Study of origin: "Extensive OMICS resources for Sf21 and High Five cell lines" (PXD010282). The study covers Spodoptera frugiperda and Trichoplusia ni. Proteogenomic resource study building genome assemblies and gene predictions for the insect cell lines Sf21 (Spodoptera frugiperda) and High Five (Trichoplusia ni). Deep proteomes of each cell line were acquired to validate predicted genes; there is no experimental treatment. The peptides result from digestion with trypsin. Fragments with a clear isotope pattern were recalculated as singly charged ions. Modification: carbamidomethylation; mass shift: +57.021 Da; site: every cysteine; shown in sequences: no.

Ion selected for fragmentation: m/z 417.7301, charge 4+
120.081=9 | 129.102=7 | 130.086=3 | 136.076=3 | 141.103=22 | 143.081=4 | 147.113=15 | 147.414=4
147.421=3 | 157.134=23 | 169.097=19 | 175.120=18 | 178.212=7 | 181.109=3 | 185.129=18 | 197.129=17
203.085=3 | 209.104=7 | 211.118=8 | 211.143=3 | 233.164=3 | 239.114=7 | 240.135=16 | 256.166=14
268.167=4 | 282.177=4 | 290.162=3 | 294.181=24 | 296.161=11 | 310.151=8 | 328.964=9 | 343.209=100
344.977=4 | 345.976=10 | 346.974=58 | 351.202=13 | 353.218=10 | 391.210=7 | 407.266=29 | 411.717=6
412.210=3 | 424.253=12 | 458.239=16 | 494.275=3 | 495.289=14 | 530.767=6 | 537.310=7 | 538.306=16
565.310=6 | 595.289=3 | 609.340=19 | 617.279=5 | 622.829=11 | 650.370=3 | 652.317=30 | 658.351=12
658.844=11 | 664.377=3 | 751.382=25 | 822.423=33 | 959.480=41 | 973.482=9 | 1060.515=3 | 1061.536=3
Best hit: PAALAALTHAVGHDPAR (confidence 99%)
Mods: none | Chemical formula: C73H118N24O21 | Monoisotopic mass: 1666.8903 Da | Error: +0.6 ppm | Matched intensity: 60% | Cleavages seen: 14 of 16 | Source protein: Hypoxia up-regulated protein 1 (LOC113508064, A0A7E5X2D5) | Location: 381-397 | Specificity: one end was not made by the enzyme | Residues whose order the peaks leave open: P1-A2, P15-A16
Fragment annotation:
- a2, 141.10
- int(AA), 143.08
- int(AL-CO), 157.13
- b2, 169.10
- y1, 175.12
- int(HA-CO), 181.11
- int(AL), 185.13
- int(HA), 209.10
- int(TH-CO), 211.12
- int(TH), 239.11
- b3, 240.14
- int(AAL), 256.17
- int(THA), 310.15
- y3, 343.21
- b4, 353.22
- y8²⁺, 411.72
- b5, 424.25
- y4, 458.24
- b6, 495.29
- y10²⁺, 530.77
- b12²⁺, 537.31
- y5, 595.29
- y12²⁺, 622.83
- y6, 652.32
- y13²⁺, 658.35
- y7, 751.38
- y8, 822.42
- y9, 959.48
- y10, 1060.52